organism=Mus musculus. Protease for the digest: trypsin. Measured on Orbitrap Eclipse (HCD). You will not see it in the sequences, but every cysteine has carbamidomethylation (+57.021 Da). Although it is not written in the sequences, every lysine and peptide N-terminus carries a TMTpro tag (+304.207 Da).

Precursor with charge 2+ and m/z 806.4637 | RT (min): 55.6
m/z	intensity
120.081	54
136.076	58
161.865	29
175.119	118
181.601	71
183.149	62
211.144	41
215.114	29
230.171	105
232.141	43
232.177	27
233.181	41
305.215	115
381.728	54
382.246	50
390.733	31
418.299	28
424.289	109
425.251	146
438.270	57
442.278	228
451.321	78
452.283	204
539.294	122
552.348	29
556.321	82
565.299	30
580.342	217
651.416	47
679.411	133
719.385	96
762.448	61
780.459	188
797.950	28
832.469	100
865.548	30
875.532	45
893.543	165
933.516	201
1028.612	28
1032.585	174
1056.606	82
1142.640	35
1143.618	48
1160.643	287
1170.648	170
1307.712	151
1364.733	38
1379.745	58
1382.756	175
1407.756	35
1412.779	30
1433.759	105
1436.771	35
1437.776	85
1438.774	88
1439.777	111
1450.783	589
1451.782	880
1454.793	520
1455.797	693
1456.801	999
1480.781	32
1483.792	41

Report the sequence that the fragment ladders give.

In neutral form, the 2+ precursor at m/z 806.4637 has a mass of 1610.913 Da.

With water plus a proton (19.018) as the starting point, the y ladder from the C-terminus reads:
y1 175.119: +156.101 = R
y2 232.141: +57.022 = G
y4 442.278: +210.137 = a mass that would fit L/I + P
y5 556.321: +114.043 = N
y6 719.385: +163.064 = Y
y7 832.469: +113.084 = L/I
y8 933.516: +101.047 = T
y9 1032.585: +99.069 = V
y10 1160.643: +128.058 = Q
Last y ion to MH+: 451.28 = F with the terminal +304.21

Starting from a proton (1.007), the b series reads from the N-terminus:
b1 452.283: +451.276 = F with the terminal +304.21
b2 580.342: +128.059 = Q
b3 679.411: +99.069 = V
b4 780.459: +101.048 = T
b5 893.543: +113.084 = L/I
b6 1056.606: +163.063 = Y
b7 1170.648: +114.042 = N

Together the steps give FQVTLYN(210.137 Da)GR, with each open stretch written as its mass. L is written for L/I.

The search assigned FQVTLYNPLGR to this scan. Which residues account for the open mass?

- PL: calculated 210.137, observed 210.137
Its calculated mass is 1610.911 Da, and the precursor gives 1610.913.

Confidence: confident
Fragment ions:
120.081	immonium F
136.076	immonium Y
175.119	y1
215.114	y2-NH3
232.141	y2
305.215	intact tag
424.289	a1
425.251	y4-NH3
442.278	y4
452.283	b1
539.294	y5-NH3
552.348	a2
556.321	y5
580.342	b2
651.416	a3
679.411	b3
719.385	y6
762.448	b4-H2O
780.459	b4
797.950	parent-NH3(2+)
832.469	y7
865.548	a5
875.532	b5-H2O
893.543	b5
933.516	y8
1028.612	a6
1032.585	y9
1056.606	b6
1142.640	y10-H2O
1143.618	y10-NH3
1160.643	y10
1170.648	b7